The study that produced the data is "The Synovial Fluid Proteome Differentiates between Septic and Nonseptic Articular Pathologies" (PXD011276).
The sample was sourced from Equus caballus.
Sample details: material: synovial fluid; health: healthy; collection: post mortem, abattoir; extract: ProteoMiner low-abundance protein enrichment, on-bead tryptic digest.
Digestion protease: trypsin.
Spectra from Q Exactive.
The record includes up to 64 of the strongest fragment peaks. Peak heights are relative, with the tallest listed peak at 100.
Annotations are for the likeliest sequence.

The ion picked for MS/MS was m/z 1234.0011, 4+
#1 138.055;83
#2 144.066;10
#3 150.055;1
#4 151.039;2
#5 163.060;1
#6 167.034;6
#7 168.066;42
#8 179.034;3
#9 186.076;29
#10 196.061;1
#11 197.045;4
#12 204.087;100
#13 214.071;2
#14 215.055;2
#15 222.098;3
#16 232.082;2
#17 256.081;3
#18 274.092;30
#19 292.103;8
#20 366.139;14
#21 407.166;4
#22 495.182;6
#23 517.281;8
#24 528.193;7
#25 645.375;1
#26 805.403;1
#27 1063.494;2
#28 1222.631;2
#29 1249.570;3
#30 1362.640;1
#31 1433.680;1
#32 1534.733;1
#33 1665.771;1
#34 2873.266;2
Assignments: none
Putative peptide: unassigned
Observed mass: 4931.975 Da